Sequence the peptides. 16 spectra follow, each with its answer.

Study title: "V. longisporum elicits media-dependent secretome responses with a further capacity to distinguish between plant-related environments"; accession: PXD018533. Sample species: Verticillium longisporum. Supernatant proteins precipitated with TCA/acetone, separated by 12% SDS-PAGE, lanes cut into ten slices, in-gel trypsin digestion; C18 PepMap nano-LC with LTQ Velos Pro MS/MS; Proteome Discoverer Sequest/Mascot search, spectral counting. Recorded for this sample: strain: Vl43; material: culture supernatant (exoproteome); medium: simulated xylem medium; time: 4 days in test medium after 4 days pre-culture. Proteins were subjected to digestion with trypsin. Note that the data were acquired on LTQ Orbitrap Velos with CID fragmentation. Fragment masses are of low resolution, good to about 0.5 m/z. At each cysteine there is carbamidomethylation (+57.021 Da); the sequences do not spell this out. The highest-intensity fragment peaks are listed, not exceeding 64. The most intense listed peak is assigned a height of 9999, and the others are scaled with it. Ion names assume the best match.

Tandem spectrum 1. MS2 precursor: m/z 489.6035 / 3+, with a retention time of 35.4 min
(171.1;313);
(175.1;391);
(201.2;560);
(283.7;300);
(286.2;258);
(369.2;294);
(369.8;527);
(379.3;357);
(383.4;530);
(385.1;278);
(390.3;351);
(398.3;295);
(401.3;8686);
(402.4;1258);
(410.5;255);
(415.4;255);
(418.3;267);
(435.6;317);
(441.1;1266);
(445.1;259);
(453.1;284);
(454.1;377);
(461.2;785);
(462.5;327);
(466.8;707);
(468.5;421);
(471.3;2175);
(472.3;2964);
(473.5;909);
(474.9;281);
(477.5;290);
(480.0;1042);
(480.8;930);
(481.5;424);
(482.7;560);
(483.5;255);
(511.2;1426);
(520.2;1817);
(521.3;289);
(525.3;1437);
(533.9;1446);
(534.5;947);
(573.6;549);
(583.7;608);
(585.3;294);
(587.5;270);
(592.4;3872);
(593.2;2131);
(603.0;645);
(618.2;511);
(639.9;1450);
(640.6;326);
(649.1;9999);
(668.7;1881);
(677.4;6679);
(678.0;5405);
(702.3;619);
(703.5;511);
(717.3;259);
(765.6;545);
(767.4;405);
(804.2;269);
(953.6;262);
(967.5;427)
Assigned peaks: y1+ 175.1, y3+ 401.3, y6+ 702.3, y10++ 592.4, y11++ 649.1, y12++ 677.4, b2+ 171.1, b7+ 765.6, b8++ 441.1, b9+ 967.5, b10++ 533.9, y2-H2O+ 286.2, y11-H2O++ 639.9, b10-NH3++ or b10-H2O++ 525.3, y12-H2O++ or y12-NH3++ 668.7, y3+ iso1 402.4
Call: LGLDRPLDSVPER 0.99
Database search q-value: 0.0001

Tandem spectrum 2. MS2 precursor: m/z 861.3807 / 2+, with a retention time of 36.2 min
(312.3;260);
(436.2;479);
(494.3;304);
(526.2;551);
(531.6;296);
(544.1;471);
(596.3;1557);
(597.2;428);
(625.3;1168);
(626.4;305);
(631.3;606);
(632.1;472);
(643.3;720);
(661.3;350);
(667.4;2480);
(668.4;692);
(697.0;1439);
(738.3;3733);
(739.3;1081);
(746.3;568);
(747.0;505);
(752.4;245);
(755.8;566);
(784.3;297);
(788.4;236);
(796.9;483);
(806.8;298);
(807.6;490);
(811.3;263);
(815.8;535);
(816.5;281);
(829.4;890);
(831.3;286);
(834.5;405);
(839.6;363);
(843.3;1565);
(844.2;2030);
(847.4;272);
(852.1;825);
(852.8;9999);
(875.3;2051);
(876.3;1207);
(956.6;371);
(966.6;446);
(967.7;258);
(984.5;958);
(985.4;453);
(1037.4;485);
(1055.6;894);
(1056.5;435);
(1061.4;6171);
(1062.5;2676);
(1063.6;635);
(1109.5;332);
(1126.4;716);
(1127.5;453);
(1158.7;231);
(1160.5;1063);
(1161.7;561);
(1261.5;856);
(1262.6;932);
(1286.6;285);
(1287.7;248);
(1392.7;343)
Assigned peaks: y3+ 436.2, y4+ 596.3, y5+ 667.4, y6+ 738.3, y7+ 875.3, y8+ 1061.4, y9+ 1160.5, y10+ 1261.5, y10++ 631.3, y11+ 1392.7, y11++ 697.0, y12++ 746.3, y13++ 796.9, b6+ 661.3, b7+ 847.4, b8+ 984.5, b9+ 1055.6, b10+ 1126.4, b11+ 1286.6, b3-H2O+ 312.3, b6-H2O+ 643.3, b7-H2O+ 829.4, b9-H2O+ 1037.4, p-H2O++ 852.8, y4+ iso1 597.2, y5+ iso1 668.4, y6+ iso1 739.3, y7+ iso1 876.3, b8+ iso1 985.4, b9+ iso1 1056.5, y8+ iso1 1062.5, b10+ iso1 1127.5, b11+ iso1 1287.7
Call: ETVMTVWHAACTCR 0.99
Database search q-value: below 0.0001

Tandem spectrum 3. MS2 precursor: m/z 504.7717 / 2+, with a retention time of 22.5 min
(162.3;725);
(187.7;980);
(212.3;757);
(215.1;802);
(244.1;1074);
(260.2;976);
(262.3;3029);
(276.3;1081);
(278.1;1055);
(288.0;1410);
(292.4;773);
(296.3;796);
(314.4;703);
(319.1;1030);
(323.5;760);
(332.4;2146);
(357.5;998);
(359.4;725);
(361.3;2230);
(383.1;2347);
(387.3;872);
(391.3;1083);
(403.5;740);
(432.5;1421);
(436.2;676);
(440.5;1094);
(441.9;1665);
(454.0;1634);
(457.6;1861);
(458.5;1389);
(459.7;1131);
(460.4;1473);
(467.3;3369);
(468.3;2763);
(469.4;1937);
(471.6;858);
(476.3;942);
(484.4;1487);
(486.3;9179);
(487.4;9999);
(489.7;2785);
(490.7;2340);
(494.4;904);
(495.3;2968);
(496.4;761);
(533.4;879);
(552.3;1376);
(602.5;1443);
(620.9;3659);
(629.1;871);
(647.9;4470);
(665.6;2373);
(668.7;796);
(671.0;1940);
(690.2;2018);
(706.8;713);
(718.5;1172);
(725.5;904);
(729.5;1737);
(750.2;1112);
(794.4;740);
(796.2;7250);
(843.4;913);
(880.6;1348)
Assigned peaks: y3+ 319.1, y7+ 725.5, y8+ 796.2
Call: LVAGSYVDGK 0.90
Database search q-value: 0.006

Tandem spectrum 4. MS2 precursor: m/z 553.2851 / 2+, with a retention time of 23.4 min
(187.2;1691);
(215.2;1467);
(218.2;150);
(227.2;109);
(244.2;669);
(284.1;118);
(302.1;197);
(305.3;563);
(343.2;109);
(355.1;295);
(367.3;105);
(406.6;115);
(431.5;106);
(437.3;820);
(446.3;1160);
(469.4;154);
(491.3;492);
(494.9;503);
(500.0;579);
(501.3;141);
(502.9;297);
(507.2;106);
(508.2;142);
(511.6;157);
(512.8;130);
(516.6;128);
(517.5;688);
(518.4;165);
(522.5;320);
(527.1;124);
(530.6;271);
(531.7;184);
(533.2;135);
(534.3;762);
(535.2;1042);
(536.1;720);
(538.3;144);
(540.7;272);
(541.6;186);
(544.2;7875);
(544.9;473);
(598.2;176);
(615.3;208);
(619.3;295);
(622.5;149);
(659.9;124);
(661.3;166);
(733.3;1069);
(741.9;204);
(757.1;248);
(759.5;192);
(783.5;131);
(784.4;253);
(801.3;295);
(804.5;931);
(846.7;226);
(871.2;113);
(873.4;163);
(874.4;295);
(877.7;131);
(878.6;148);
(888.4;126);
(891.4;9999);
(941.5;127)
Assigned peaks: y3+ 305.3, y4+ 491.3, y5+ 619.3, y6+ 733.3, y7+ 804.5, y8+ 891.4, y8++ 446.3, y9++ 502.9, b2+ 215.2, b6+ 615.3, b7+ 801.3, y8-NH3+ 874.4, y8-H2O++ 437.3, b4-H2O+ 355.1, b7-NH3+ 784.4, a2+ 187.2, p-H2O++ 544.2
Call: TLSANQWSAK 0.99
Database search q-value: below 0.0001

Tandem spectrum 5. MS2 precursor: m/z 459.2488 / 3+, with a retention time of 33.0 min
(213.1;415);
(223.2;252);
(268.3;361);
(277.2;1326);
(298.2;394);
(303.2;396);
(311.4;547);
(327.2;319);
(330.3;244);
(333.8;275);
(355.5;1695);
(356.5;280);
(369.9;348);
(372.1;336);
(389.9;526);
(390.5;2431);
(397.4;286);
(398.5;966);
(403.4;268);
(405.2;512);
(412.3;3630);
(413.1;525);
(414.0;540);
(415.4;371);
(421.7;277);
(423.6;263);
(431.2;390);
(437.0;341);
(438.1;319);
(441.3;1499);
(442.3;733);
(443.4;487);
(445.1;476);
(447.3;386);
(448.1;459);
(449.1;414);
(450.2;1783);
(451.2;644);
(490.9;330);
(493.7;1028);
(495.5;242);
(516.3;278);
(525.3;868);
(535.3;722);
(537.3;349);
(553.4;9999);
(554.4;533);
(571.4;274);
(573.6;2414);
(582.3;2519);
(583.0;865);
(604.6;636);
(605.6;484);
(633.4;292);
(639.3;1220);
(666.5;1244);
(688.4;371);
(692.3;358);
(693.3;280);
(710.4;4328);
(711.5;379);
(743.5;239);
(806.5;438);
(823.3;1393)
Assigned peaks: y2+ 303.2, y4+ 553.4, y4++ 277.2, y5+ 666.5, y10++ 582.3, b2+ 213.1, b3+ 327.2, b6+ 639.3, b7+ 710.4, b7++ 355.5, b8+ 823.3, b8++ 412.3, b9++ 493.7, b5+ or y9++ 525.3, y4+ iso1 554.4, b7+ iso1 711.5
Call: VINPTNALYSQR 0.99
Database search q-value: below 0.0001

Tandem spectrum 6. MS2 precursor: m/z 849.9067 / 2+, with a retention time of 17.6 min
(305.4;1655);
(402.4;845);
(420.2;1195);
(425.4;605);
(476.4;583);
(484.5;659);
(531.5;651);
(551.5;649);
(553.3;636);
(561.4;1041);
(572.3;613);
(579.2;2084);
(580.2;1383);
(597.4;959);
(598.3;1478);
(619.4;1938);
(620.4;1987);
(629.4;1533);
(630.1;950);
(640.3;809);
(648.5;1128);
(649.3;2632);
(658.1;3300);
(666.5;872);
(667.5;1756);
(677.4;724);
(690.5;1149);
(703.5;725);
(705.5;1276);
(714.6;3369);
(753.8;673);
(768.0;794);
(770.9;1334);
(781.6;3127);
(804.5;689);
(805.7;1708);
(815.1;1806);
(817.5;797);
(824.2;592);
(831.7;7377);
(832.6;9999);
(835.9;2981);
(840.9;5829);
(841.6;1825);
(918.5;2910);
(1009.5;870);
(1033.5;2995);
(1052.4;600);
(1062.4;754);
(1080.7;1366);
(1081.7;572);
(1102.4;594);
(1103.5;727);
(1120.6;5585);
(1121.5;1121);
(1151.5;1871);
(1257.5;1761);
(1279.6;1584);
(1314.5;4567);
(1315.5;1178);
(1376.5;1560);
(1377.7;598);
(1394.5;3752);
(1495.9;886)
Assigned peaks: y3+ 305.4, y4+ 420.2, y6+ 619.4, y7+ 690.5, y8+ 804.5, y9+ 918.5, y10+ 1033.5, y11+ 1120.6, y12+ 1257.5, y12++ 629.4, y13+ 1314.5, y13++ 658.1, y14++ 714.6, y15++ 770.9, b6+ 579.2, b7+ 666.5, b8+ 781.6, b10+ 1009.5, b11+ 1080.7, b12+ 1151.5, b13+ 1279.6, b14+ 1394.5, b15+ 1495.9, y11-H2O+ 1102.4, y11-NH3+ 1103.5, y14-H2O++ 705.5, b6-H2O+ 561.4, b7-H2O+ 648.5, b11-H2O+ 1062.4, b14-H2O+ 1376.5, a6+ 551.5, p-H2O++ 840.9, b11+ iso1 1081.7, y11+ iso1 1121.5, y13+ iso1 1315.5
Call: ASLIGHSDNNAAQDTGK 0.99
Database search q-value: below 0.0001

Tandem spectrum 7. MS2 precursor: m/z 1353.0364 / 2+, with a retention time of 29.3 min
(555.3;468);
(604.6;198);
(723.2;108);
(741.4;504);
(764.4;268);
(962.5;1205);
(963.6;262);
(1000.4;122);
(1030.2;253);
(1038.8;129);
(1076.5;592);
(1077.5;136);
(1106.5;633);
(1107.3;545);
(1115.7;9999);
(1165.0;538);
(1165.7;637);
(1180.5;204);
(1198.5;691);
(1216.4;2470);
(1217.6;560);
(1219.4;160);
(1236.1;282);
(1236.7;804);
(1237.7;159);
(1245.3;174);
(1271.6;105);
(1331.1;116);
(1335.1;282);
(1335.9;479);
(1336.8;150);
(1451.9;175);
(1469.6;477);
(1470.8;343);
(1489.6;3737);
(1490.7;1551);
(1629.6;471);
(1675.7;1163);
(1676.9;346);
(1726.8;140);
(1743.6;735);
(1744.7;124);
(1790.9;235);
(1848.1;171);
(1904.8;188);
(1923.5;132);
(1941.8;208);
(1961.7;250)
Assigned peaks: y6+ 764.4, y8+ 962.5, y9+ 1076.5, y10+ 1236.7, y13+ 1489.6, y15+ 1675.7, y16+ 1790.9, y19+ 1961.7, y23++ 1115.7, y24++ 1165.0, b14+ 1216.4, b17+ 1469.6, b18+ 1629.6, b19+ 1743.6, b21+ 1941.8, y23-H2O++ 1106.5, y25-H2O++ 1236.1, b5-H2O+ 555.3, b14-H2O+ 1198.5, y8+ iso1 963.6, y9+ iso1 1077.5, b14+ iso1 1217.6, y10+ iso1 1237.7, y13+ iso1 1490.7, y15+ iso1 1676.9, b19+ iso1 1744.7
Call: DTCVPGGGGGGDGEPGVCNPTCANDER 0.99
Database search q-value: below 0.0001

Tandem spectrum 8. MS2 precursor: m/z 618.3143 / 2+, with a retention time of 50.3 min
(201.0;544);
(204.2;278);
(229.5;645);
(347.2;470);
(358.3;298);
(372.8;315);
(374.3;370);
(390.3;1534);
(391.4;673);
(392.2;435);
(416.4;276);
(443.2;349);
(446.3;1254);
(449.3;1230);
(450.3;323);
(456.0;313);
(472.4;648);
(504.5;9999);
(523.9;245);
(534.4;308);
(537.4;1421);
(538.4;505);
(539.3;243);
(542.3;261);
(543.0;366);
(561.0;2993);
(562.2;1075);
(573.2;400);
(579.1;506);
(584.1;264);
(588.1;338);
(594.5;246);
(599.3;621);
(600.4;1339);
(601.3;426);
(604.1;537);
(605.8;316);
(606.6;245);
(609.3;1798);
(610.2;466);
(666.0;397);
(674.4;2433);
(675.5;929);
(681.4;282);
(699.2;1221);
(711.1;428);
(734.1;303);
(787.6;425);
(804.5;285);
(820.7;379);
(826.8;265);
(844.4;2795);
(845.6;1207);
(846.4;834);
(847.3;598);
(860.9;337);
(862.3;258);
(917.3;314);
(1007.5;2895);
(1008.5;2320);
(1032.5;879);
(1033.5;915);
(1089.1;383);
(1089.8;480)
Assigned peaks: y2+ 204.2, y3+ 390.3, y4+ 537.4, y5+ 674.4, y7+ 844.4, y8+ 1007.5, y8++ 504.5, y9++ 561.0, b4+ 449.3, b6+ 699.2, b8+ 1032.5, b3-H2O+ 374.3, b6-H2O+ 681.4, a2+ 201.0, a5+ 534.4, p-H2O++ 609.3, b4+ iso1 450.3, y4+ iso1 538.4, y5+ iso1 675.5, y7+ iso1 845.6, y8+ iso1 1008.5
Call: DIYGIHFWGK 0.99
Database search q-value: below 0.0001

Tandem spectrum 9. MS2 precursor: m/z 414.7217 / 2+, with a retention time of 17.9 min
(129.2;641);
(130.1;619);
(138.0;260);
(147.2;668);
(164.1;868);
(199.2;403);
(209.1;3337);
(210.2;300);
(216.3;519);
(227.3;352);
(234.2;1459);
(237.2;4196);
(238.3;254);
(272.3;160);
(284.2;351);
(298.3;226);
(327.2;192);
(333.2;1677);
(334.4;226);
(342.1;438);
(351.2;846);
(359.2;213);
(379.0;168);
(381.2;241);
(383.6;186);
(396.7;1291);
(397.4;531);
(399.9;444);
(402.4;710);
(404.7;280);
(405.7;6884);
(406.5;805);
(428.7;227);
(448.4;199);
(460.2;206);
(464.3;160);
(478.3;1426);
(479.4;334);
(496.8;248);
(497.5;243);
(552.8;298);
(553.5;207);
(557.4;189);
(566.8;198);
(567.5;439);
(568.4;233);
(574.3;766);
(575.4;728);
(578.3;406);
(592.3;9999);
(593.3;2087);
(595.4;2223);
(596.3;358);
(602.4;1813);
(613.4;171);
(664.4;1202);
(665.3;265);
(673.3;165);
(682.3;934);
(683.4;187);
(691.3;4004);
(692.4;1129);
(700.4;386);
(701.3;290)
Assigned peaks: y1+ 147.2, y2+ 234.2, y3+ 381.2, y4+ 478.3, y5+ 592.3, y6+ 691.3, b2+ 237.2, b3+ 351.2, b5+ 595.4, b6+ 682.3, y1-H2O+ 129.2, y5-H2O+ 574.3, b3-H2O+ 333.2, b5-NH3+ 578.3, b6-H2O+ 664.4, a2+ 209.1, p-H2O++ 405.7, y4+ iso1 479.4, y5+ iso1 593.3, b5+ iso1 596.3, b6+ iso1 683.4, y6+ iso1 692.4
Call: HVNPFSK 0.99
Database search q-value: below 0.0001

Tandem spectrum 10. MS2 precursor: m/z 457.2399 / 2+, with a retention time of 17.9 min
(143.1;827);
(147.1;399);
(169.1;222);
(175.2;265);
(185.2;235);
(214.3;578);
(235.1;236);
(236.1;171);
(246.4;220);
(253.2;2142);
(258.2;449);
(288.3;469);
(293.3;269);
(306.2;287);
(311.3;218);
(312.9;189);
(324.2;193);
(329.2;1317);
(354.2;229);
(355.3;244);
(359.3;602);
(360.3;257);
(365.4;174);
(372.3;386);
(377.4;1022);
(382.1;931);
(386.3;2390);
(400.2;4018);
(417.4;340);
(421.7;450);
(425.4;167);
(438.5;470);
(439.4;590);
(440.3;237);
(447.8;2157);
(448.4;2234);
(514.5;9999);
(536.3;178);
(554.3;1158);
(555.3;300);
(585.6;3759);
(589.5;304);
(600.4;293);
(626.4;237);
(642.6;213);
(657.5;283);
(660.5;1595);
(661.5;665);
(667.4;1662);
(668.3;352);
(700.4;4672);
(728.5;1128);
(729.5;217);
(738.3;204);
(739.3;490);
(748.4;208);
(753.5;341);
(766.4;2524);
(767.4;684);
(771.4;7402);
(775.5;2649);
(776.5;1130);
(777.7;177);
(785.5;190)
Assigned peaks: y1+ 175.2, y2+ 288.3, y3+ 417.4, y4+ 514.5, y5+ 585.6, y5++ 293.3, y6+ 700.4, y7+ 771.4, y7++ 386.3, b2+ 143.1, b3+ 214.3, b4+ 329.2, b5+ 400.2, b7+ 626.4, y7-H2O+ 753.5, y7-H2O++ 377.4, b4-H2O+ 311.3, b5-H2O+ 382.1, p-H2O++ 448.4
Call: AAADAPEIR 0.99
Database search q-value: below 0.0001

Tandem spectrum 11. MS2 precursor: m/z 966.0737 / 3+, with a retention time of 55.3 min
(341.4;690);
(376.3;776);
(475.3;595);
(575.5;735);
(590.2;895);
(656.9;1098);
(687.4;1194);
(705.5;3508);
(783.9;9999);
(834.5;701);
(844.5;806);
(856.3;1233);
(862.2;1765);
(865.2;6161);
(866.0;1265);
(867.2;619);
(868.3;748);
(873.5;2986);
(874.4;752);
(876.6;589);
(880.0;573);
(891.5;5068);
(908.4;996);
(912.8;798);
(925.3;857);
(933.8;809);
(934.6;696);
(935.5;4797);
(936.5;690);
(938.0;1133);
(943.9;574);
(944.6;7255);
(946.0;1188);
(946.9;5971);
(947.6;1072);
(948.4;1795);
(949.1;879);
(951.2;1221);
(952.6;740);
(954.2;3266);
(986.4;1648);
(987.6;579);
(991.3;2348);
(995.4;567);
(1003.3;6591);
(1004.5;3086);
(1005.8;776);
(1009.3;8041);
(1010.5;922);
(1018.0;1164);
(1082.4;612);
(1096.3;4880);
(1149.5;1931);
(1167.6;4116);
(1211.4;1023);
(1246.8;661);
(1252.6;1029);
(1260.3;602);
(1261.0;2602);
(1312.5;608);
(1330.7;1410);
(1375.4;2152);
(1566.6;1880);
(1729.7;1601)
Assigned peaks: y3+ 376.3, y4+ 475.3, y5+ 590.2, y6+ 705.5, y7+ 891.5, y8+ 1004.5, y9+ 1167.6, y10+ 1330.7, y15++ 944.6, y16++ 1018.0, y17++ 1082.4, b9+ 1009.3, b14+ 1566.6, b14++ 783.9, b15+ 1729.7, b15++ 865.2, b16++ 946.9, b17++ 1003.3, b18++ 1096.3, b20++ 1211.4, b21++ 1261.0, b23++ 1375.4, y6-H2O+ 687.4, y7-H2O+ 873.5, y15-H2O++ 935.5, y20-H2O++ 1246.8, b15-H2O++ 856.3, b16-H2O++ 938.0, b9+ iso1 1010.5
Call: TPTSGCEEFPCDNAYYLWDDVQTK 0.90
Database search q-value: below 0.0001

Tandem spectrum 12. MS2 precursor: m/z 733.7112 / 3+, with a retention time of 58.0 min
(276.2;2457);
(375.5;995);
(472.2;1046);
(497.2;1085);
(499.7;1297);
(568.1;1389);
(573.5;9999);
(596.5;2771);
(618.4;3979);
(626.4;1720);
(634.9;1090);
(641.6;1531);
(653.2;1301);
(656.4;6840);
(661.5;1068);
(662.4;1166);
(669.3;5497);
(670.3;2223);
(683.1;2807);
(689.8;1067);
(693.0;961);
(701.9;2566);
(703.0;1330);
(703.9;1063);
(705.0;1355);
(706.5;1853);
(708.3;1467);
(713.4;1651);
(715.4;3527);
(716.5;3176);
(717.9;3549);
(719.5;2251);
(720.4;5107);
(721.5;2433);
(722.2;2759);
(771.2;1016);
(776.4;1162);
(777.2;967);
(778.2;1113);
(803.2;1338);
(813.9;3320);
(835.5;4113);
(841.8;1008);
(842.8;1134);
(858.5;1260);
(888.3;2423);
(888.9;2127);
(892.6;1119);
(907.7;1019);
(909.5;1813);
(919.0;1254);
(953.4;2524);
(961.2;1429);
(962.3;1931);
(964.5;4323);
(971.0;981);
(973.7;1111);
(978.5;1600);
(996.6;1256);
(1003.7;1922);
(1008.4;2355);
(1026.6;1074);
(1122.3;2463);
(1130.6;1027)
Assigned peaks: y2+ 276.2, y5+ 573.5, y6+ 720.4, y7+ 835.5, y8+ 964.5, y10++ 568.1, y11++ 596.5, b6+ 626.4, b9+ 909.5, b13++ 618.4, b14++ 683.1, b16++ 813.9, y6+ iso1 721.5
Call: LGLIDNPADVGGLEDFPTVTR 0.99
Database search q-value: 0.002

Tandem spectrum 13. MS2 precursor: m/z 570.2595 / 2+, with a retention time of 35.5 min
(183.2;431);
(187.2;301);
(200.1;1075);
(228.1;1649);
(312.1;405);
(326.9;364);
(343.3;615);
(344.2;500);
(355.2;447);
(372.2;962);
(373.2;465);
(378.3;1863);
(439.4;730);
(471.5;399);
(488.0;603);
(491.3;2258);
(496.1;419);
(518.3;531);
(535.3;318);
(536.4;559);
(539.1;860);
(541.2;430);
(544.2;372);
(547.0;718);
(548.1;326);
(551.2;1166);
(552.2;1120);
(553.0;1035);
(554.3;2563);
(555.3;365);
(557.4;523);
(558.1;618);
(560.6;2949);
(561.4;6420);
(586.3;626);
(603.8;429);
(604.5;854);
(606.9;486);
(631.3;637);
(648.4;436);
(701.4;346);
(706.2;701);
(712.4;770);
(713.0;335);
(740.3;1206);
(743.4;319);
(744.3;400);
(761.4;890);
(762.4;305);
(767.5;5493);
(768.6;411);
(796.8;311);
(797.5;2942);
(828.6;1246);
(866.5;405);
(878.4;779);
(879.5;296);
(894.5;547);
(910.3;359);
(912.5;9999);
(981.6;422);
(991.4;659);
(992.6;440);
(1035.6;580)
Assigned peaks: y3+ 439.4, y4+ 554.3, y5+ 740.3, y6+ 797.5, y7+ 912.5, b2+ 228.1, b3+ 343.3, b5+ 586.3, b6+ 701.4, y4-H2O+ 536.4, y7-H2O+ 894.5, a2+ 200.1, a4+ 372.2, p-H2O++ 561.4, y4+ iso1 555.3
Call: NLDGWDTYR 0.99
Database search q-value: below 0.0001

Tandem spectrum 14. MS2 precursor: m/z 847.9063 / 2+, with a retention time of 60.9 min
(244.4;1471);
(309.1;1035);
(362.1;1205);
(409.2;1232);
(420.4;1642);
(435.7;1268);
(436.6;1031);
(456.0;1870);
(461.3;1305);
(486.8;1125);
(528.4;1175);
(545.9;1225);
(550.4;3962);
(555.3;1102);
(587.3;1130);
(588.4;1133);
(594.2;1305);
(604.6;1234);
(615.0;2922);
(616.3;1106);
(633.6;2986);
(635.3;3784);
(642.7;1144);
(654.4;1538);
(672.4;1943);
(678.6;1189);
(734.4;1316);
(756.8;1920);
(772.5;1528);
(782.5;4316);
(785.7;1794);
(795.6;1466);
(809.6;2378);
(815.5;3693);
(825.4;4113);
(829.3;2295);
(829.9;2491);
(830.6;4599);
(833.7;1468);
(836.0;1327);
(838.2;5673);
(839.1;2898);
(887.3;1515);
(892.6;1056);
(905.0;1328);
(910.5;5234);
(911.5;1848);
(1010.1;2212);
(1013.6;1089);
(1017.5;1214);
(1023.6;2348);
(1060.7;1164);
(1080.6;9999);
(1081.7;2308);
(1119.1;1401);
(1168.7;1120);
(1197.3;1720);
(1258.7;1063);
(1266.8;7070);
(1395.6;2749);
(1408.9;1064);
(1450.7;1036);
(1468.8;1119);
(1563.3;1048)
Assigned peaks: y4+ 550.4, y5+ 678.6, y6+ 809.6, y7+ 910.5, y7++ 456.0, y8+ 1023.6, y9+ 1080.6, y10+ 1266.8, y11+ 1395.6, y13++ 782.5, b6+ 672.4, b9+ 1017.5, b6-H2O+ 654.4, a5+ 587.3, y7+ iso1 911.5, y9+ iso1 1081.7
Call: MPAEWGITMQDFLR 0.99
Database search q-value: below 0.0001

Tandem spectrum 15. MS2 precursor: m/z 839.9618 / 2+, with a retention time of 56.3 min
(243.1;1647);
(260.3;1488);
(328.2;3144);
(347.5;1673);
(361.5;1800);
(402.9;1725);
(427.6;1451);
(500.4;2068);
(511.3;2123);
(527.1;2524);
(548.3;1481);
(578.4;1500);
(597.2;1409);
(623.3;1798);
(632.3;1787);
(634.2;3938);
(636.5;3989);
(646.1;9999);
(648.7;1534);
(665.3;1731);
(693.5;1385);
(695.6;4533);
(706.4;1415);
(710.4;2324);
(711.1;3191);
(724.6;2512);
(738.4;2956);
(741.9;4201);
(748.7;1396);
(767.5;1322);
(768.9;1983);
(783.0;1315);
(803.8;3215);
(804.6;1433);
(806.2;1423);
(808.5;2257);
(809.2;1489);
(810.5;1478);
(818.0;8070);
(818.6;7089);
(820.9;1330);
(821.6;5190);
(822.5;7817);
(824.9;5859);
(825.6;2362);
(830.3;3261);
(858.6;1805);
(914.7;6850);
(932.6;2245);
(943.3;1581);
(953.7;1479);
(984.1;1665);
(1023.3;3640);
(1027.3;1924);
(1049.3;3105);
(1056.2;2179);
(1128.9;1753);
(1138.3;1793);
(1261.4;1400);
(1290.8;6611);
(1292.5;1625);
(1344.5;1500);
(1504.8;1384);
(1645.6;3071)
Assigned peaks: y4+ 500.4, y12+ 1290.8, y12++ 646.1, y13++ 695.6, y14++ 768.9, b7+ 706.4, b13+ 1292.5, b15+ 1504.8
Call: AAFVPYGASISDLIVR 0.99
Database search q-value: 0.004

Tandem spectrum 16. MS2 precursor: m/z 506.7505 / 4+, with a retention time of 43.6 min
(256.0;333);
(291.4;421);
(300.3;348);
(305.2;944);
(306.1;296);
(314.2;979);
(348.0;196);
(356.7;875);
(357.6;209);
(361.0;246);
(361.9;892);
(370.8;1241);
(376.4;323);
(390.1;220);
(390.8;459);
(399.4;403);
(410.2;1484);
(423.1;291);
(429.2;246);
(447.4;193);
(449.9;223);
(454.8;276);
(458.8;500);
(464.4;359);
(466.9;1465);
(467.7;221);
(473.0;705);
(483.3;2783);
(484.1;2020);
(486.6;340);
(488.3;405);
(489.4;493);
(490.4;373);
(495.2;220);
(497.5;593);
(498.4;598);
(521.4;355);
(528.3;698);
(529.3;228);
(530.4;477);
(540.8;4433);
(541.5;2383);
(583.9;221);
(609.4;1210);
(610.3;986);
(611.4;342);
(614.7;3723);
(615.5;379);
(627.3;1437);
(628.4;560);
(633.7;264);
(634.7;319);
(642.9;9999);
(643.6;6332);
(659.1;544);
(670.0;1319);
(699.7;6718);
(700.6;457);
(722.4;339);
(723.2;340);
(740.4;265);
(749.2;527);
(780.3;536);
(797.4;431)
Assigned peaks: y8++ 483.3, y9++ 540.8, y10++ 614.7, y10+++ 410.2, y11++ 642.9, y12++ 699.7, y12+++ 466.9, b4+ 528.3, b5+ 627.3, b5++ 314.2, b6++ 370.8, y2-NH3+ or b5-H2O++ 305.2, b4+ iso1 529.3, b5+ iso1 628.4
Call: QM(+15.99)HDVLGFDGVRPAYFR 0.99
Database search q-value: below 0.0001